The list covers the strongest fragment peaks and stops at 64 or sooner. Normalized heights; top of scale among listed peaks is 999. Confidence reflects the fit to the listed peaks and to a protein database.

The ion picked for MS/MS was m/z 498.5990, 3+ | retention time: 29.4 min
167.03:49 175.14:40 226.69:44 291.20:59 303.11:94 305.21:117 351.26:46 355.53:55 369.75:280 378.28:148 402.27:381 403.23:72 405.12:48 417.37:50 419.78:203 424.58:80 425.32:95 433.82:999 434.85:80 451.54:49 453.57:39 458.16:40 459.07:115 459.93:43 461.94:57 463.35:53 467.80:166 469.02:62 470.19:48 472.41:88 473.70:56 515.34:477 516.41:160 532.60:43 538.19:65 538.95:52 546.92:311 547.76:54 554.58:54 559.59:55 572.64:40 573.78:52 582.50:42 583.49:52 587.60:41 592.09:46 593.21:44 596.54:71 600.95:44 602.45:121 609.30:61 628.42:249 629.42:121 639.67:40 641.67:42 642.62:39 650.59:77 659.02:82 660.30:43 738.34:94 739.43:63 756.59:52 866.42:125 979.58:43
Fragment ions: 433.82: b6^2 | 515.34: y4 | 402.27: y3 | 546.92: b8^2 | 369.75: b5^2 | 628.42: y5 | 516.41: y4 iso1 | 866.42: b6 | 629.42: y5 iso1 | 305.21: b4^2 | 738.34: b5 | 303.11: y2 | 650.59: y10^2 | 403.23: y3 iso1 | 609.30: b4 | 756.59: y6 | 351.26: b2 | 979.58: b7 | 175.14: y1
Ranking:
1. H[Carbamidomethyl]REEEQLLVQR (tentative)
2. [Carbamidomethyl]-HREEEQLLVQR (doubtful)

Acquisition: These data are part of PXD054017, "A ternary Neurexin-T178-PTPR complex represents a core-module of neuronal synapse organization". Organisms in this study: Mus musculus and Rattus norvegicus. Experimental condition: material: brain membrane fraction; treatment: affinity purification with anti-RTN4R; method: Orbitrap Elite, CID top10. Digestion of the proteins employed trypsin. Fragment masses are of low resolution, good to about 0.5 m/z.